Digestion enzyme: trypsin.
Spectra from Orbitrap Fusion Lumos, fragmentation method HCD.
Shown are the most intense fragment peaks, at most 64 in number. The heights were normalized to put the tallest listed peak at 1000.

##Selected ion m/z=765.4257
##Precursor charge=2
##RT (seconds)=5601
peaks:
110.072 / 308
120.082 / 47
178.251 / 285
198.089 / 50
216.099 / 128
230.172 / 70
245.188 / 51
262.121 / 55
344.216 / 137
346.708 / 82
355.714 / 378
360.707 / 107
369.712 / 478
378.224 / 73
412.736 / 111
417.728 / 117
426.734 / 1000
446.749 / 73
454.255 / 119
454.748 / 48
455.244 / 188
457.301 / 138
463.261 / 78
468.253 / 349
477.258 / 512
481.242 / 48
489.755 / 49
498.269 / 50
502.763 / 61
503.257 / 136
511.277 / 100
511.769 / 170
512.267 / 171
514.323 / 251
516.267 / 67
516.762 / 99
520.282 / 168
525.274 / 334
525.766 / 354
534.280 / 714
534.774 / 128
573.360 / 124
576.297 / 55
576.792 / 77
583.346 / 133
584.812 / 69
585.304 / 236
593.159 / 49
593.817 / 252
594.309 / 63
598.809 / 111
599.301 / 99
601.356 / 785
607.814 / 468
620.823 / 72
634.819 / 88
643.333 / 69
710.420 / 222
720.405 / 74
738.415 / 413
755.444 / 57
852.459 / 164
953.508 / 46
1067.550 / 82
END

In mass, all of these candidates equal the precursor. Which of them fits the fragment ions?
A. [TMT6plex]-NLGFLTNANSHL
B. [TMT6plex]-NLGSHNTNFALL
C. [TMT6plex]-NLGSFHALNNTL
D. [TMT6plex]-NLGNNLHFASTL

(B)
Tally of matched b and y ions: 4 for A, 15 for B, 5 for C and 4 for D.

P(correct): 99%
Peak identities:
ion	m/z
imm H	110.072
imm F	120.082
internal-NT-H2O	198.089
internal-NT	216.099
tag ion	230.172
y2+	245.188
internal-NF	262.121
b1+	344.216
b6-H2O++	417.728
b6++	426.734
b2+	457.301
b7-H2O++	468.253
b7++	477.258
b3+	514.323
b8-H2O++	525.274
b8-NH3++	525.766
b8++	534.280
a4+	573.360
b4-H2O+	583.346
y11-H2O++	584.812
y11-NH3++	585.304
y11++	593.817
b9-H2O++	598.809
b9-NH3++	599.301
b4+	601.356
b9++	607.814
b10-NH3++	634.819
b10++	643.333
a5+	710.420
b5-H2O+	720.405
b5+	738.415
b6+	852.459
b7+	953.508
b8+	1067.550